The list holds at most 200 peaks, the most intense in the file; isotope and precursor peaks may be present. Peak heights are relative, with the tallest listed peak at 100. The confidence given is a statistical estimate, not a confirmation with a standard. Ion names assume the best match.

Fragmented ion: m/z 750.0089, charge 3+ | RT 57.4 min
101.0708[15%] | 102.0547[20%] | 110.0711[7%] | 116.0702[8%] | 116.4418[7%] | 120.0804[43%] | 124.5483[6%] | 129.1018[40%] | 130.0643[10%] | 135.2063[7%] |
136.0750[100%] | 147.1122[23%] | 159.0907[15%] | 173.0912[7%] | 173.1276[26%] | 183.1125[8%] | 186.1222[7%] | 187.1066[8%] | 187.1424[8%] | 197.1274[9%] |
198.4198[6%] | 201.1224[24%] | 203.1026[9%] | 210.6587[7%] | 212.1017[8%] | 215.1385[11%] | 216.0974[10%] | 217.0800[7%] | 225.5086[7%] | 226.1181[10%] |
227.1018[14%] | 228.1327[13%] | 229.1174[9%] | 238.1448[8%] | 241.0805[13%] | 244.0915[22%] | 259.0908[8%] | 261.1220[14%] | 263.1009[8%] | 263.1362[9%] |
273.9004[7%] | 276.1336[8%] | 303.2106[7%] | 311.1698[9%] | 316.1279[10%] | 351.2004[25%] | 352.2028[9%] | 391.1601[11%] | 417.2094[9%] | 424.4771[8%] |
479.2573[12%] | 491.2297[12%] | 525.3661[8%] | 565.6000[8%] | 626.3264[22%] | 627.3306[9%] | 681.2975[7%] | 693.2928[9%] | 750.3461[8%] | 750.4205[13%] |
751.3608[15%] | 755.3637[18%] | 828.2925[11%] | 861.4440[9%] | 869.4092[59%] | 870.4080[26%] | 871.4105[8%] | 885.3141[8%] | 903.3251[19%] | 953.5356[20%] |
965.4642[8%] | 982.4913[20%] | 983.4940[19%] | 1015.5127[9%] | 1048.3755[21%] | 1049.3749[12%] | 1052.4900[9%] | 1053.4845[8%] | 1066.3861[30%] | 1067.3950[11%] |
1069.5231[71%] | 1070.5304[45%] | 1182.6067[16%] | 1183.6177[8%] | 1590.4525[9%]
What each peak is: 147.1122 = y1; 351.2004 = y3; 479.2573 = y4; 626.3264 = y5; 755.3637 = y6; 869.4092 = y7; 982.4913 = y8; 1069.5231 = y9; 1182.6067 = y10; 259.0908 = b2; 903.3251 = b8; 1066.3861 = b9; 129.1018 = y1-H2O; 965.4642 = y8-NH3; 1052.4900 = y9-NH3; 241.0805 = b2-H2O; 828.2925 = b7-H2O; 885.3141 = b8-H2O; 1048.3755 = b9-H2O; 681.2975 = b12-H2O^2; 102.0547 = a1; 173.1276 = internal-IS-CO; 183.1125 = internal-IS-H2O; 201.1224 = internal-IS; 216.0974 = internal-NE-CO; 228.1327 = internal-LN; 244.0915 = internal-NE; 276.1336 = internal-FQ; 391.1601 = internal-NEF; 101.0708 = Q immonium; 120.0804 = F immonium; 136.0750 = Y immonium; 352.2028 = y3 iso1; 627.3306 = y5 iso1; 870.4080 = y7 iso1; 871.4105 = y7 iso2; 983.4940 = y8 iso1; 1049.3749 = b9-H2O iso1; 1053.4845 = y9-NH3 iso1; 1067.3950 = b9 iso1; 1070.5304 = y9 iso1; 1183.6177 = y10 iso1
First choice: EEDKDNDGYISLNEFQGFK
Assignment confidence: firm, 99%
Modifications: none | Elemental formula: C98H142N24O37 | Error: +3.6 ppm | Share of listed intensity explained: 69% | Cleavages seen: 11 of 18 | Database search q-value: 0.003 | From protein: peptidylprolyl isomerase (LOC116307798, A0A6P8J857) | Specificity: one end was not made by the enzyme

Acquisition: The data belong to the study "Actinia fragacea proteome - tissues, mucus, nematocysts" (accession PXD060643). Sampled organism(s): Actinia fragacea. Proteolytic enzyme: trypsin. The instrument in this experiment was Q Exactive HF.